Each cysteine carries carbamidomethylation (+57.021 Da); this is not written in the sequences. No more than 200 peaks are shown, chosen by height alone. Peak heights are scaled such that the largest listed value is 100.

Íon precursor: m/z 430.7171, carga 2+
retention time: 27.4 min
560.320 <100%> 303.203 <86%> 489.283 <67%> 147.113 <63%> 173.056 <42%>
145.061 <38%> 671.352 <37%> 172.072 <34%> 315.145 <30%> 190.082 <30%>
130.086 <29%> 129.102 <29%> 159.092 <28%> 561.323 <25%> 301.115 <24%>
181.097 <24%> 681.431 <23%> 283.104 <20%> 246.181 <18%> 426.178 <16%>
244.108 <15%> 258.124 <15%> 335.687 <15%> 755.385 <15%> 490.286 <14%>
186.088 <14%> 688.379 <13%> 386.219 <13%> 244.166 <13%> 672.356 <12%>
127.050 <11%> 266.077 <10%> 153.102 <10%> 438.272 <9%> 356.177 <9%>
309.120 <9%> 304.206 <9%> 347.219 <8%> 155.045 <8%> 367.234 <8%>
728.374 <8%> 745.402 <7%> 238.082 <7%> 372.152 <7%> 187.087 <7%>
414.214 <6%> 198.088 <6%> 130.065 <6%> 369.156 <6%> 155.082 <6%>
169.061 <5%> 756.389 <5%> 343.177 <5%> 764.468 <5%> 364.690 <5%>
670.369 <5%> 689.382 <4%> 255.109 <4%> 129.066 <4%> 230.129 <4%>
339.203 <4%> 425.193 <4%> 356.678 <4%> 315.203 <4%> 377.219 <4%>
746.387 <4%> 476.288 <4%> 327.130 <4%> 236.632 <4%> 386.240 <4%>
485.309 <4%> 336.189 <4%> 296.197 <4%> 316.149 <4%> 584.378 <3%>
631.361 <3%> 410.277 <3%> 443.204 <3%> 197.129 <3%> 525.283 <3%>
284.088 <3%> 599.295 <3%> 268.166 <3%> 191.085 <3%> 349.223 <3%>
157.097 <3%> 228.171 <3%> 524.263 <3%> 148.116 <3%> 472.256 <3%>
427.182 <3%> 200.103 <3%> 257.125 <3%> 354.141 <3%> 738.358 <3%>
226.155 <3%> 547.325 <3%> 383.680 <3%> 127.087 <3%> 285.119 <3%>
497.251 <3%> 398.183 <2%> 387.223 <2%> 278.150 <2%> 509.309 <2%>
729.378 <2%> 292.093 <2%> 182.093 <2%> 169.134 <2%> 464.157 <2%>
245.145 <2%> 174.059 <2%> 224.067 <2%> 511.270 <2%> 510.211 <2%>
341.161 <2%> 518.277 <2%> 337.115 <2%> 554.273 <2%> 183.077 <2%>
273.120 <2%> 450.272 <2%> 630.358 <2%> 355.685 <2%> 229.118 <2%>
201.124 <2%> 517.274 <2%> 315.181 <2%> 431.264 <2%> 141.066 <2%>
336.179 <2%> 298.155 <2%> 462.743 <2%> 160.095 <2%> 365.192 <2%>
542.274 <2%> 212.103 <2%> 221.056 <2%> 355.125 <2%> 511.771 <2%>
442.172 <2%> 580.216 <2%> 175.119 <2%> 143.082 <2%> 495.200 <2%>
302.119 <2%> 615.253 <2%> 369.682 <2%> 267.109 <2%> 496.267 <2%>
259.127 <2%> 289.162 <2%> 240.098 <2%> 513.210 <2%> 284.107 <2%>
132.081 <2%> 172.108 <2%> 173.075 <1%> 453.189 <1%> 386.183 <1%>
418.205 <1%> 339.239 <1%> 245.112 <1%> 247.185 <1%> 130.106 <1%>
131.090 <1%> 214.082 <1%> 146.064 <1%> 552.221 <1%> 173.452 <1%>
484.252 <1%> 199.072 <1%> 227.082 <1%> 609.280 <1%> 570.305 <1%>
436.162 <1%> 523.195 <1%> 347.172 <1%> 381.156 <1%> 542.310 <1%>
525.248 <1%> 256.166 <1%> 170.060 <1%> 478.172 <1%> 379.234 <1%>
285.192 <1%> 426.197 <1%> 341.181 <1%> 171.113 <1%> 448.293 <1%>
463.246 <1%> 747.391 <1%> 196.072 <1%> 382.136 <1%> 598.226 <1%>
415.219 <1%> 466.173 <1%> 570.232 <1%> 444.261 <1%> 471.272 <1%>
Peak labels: 147.113 (y1), 246.181 (y2), 303.203 (y3), 489.283 (y4), 245.145 (y4^2+), 560.320 (y5), 688.379 (y6), 745.402 (y7), 173.056 (b2), 301.115 (b3), 372.152 (b4), 615.253 (b6), 129.102 (y1-H2O), 130.086 (y1-NH3), 228.171 (y2-H2O), 285.192 (y3-H2O), 471.272 (y4-H2O), 472.256 (y4-NH3), 236.632 (y4-NH3^2+), 671.352 (y6-NH3), 336.179 (y6-NH3^2+), 728.374 (y7-NH3), 364.690 (y7-NH3^2+), 155.045 (b2-H2O), 283.104 (b3-H2O), 284.088 (b3-NH3), 354.141 (b4-H2O), 355.125 (b4-NH3), 598.226 (b6-NH3), 145.061 (a2), 273.120 (a3), 157.097 (GV internal), 172.108 (QA-CO internal), 186.088 (GQ internal), 200.103 (QA internal), 230.129 (AW-CO internal), 244.108 (WG internal), 257.125 (GQA internal), 258.124 (AW internal), 315.145 (AWG internal), 343.177 (WGV internal), 386.183 (QAW internal), 414.214 (AWGV internal), 443.204 (GQAW internal), 159.092 (immonium W), 130.106 (y1-H2O M+1), 131.090 (y1-NH3 M+1), 146.064 (a2 M+1), 148.116 (y1 M+1), 160.095 (immonium W M+1), 174.059 (b2 M+1), 245.112 (WG internal M+1), 247.185 (y2 M+1), 259.127 (AW internal M+1), 284.107 (b3-H2O M+1), 302.119 (b3 M+1), 304.206 (y3 M+1), 316.149 (AWG internal M+1), 365.192 (y7-NH3^2+ M+1), 415.219 (AWGV internal M+1), 490.286 (y4 M+1), 561.323 (y5 M+1), 672.356 (y6-NH3 M+1), 689.382 (y6 M+1), 729.378 (y7-NH3 M+1)
Top candidate: DGQAWGVK (confident, 99%)
Chemical formula: C38H57N11O12
Monoisotopic mass: 859.4188 Da
Precursor error: +1.0 ppm
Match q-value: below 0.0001
From protein: Porin (SMUL_3013, A0AA86DZD5)
Species: Sulfurospirillum multivorans
Order taken from the database: none

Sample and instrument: The study covers Sulfurospirillum multivorans and Sulfurospirillum cavolei NBRC 109482. Sample details: material: cells; extract: crude extract, short SDS gel cleanup. The peptides come from proteins digested with trypsin. Instrument used: Orbitrap Fusion. Fragmentation used: HCD.